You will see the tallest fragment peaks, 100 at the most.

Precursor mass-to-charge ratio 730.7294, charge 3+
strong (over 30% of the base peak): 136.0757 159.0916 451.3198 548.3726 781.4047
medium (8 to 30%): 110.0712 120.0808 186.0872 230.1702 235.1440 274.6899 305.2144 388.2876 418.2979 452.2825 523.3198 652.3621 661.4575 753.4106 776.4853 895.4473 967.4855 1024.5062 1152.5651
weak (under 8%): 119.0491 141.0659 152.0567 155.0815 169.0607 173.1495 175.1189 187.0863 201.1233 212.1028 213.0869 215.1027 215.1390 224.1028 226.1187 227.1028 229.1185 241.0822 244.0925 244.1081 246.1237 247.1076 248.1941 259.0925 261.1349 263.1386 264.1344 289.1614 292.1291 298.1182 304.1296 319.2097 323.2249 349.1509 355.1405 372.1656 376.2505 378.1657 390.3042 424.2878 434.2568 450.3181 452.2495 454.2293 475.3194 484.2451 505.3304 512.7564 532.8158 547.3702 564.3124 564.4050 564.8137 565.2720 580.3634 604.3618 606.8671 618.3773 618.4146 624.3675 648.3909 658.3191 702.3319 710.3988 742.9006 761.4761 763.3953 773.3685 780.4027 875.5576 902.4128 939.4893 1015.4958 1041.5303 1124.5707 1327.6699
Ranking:
1. [+304.2071]-FAEEWGQYVDLPK[+304.2071] [confident, 99%]
Calculated monoisotopic mass: 2189.1654 Da
Error: +0.4 ppm
Explained intensity: 73%
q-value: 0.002
From protein: Isochorismatase domain-containing protein 1 (ISOC1, Q96CN7)
Position in protein: 73-85
Precursor neutral mass: 2189.166 Da
Order not shown by the fragments: none
Peak labels: 120.0808 F immonium | 136.0757 Y immonium | 159.0916 W immonium | 186.0872 int GQ | 201.1233 int DL-CO | 215.1027 int VD | 229.1185 int DL | 235.1440 int YV-CO | 241.0822 int EE-H2O | 244.1081 int WG | 259.0925 int EE | 263.1386 int YV | 264.1344 int QY-CO | 274.6899 y2²⁺ | 292.1291 int QY | 305.2144 cleaved tag | 349.1509 int GQY | 372.1656 int WGQ | 378.1657 int YVD | 424.2878 a1 | 451.3198 y1 | 452.2825 b1 | 523.3198 b2 | 548.3726 y2 | 624.3675 a3 | 652.3621 b3 | 661.4575 y3 | 753.4106 a4 | 763.3953 b4-H2O | 776.4853 y4 | 781.4047 b4 | 875.5576 y5 | 939.4893 a5 | 967.4855 b5 | 1024.5062 b6 | 1124.5707 a7 | 1152.5651 b7

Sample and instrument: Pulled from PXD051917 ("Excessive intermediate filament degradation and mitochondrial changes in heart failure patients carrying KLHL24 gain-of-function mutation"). Organism: Homo sapiens. The digesting enzyme was trypsin. Recorded with HCD fragmentation (instrument: Orbitrap Exploris 480).